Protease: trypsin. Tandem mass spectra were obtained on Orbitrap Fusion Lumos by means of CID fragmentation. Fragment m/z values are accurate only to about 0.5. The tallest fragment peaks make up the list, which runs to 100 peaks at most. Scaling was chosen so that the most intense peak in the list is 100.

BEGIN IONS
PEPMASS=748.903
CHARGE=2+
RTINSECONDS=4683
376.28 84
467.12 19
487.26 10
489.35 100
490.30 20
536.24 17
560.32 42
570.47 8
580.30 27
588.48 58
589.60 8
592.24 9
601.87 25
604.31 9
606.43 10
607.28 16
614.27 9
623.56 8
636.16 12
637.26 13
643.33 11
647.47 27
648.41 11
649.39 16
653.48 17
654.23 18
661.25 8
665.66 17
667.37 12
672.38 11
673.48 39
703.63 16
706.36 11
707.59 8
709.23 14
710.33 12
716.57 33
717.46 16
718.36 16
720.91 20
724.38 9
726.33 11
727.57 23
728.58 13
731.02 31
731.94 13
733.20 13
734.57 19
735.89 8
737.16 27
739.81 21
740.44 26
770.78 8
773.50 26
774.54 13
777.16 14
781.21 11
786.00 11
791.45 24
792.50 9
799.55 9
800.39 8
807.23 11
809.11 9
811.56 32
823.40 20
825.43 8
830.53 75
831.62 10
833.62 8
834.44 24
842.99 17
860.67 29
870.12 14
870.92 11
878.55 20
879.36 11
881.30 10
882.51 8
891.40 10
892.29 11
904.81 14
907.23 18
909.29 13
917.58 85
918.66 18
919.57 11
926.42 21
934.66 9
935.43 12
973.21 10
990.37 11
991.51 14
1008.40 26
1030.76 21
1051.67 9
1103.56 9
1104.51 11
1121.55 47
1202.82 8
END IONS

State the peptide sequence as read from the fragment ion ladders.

Precursor m/z 748.903, charge 2+, neutral mass 1495.791 Da.

y ladder as read from the C-terminus, with water plus a proton (19.018) as the base:
y1 376.28: +357.26 = K(+229.16)
y2 489.35: +113.07 = L/I
y3 588.48: +99.13 = V
y4 716.57: +128.09 = Q
y5 773.50: +56.93 = G
y6 830.53: +57.03 = G
y7 917.58: +87.05 = S
y8 1030.76: +113.18 = L/I
y10 1202.82: +172.06 = perhaps A + T, or D + G (order unknown)
MH+ minus the last y ion: 293.98 = perhaps F + F, or F + M(+15.99), or M + Y, or M(+15.99) + M(+15.99) (order unknown)

b ions: N-terminus first, starting mass one proton (1.007):
b? 467.12: +466.11 = a gap, not read here
b? 580.30: +113.18 = L/I
b? 724.38: +144.08 = perhaps G + S (order unknown)
b? 909.29: +184.91 = perhaps A + N, or G + Q (order unknown)
b? 1008.40: +99.11 = V
b? 1121.55: +113.15 = L/I
How far from the last b ion to MH+ minus water? 357.24 = K(+229.16)

These singly charged ions give only part of the sequence: (293.98 Da)(172.06 Da)LSGGQVLK[+229.1629]. L = Leu or Ile.

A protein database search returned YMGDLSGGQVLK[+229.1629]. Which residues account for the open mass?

- YM: calculated 294.104, observed 293.98
- GD: calculated 172.048, observed 172.06
The whole peptide comes to 1495.791 Da, against 1495.791 measured.

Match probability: 0.99
Interpreted peaks: 376.28: y1, 467.12: b4, 489.35: y2, 490.30: y2 M+1, 570.47: y3-H2O, 580.30: b5, 588.48: y3, 589.60: y3 M+1, 667.37: b6 or y11++, 716.57: y4, 717.46: y4 M+1, 724.38: b7, 739.81: precursor-H2O++, 773.50: y5, 774.54: y5 M+1, 830.53: y6, 831.62: y6 M+1, 891.40: b9-H2O, 909.29: b9, 917.58: y7, 918.66: y7 M+1, 1008.40: b10, 1030.76: y8, 1103.56: b11-H2O, 1104.51: b11-NH3, 1121.55: b11, 1202.82: y10